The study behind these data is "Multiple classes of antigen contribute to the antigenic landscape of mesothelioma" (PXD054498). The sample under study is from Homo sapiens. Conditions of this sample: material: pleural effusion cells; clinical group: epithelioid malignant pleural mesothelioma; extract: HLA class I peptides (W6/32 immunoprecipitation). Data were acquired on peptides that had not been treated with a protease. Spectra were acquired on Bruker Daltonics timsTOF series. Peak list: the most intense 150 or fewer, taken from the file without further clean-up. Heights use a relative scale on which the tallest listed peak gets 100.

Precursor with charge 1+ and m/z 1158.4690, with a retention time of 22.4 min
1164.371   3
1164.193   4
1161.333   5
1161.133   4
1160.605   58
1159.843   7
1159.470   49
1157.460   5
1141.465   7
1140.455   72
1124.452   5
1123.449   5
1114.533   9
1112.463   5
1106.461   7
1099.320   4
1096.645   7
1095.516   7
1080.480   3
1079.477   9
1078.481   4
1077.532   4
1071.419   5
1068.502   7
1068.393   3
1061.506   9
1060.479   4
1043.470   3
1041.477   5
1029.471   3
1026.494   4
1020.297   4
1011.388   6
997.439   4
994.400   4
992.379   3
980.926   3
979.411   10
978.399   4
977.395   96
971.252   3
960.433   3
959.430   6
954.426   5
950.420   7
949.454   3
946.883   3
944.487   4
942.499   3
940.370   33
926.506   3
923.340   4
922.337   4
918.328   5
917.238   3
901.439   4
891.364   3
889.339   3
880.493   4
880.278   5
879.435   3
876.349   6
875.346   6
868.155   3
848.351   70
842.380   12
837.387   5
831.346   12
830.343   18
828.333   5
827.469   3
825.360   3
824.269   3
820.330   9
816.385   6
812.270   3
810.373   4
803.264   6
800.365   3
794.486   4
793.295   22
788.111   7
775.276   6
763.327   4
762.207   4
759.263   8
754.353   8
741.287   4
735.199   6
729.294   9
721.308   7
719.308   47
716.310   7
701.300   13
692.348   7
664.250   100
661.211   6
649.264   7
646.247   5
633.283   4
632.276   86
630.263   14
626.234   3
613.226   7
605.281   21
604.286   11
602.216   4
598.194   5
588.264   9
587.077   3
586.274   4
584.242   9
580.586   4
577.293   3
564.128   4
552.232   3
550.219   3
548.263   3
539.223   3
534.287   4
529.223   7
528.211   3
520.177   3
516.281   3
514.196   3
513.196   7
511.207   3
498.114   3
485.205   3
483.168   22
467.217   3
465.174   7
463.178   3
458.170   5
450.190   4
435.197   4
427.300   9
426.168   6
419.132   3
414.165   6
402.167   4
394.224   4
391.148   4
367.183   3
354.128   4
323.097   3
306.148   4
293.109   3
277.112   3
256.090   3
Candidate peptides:
  FAFEHSEEY: secure
Molecular formula: C54H67N11O18
Explained intensity: 46%
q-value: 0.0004
Observed mass: 1157.462 Da
Order not shown by the fragments: none
Annotation: y5 (664.250), b8 (977.395), b5 (632.276), parent-H2O (1140.455), b7 (848.351), b6 (719.308), y7 (940.370), y6 (793.295), b7-H2O (830.343), b6-H2O (701.300), b7-H2O 13C (831.346), a5 (604.286), parent-H2O 13C (1141.465), y6-H2O (775.276), y8 (1011.388), y5-H2O (646.247), y7-H2O (922.337), b8 13C (978.399), y7-H2O 13C (923.340), b5 13C (633.283), y2-H2O (293.109), internal FE (277.112), internal AFEH (485.205)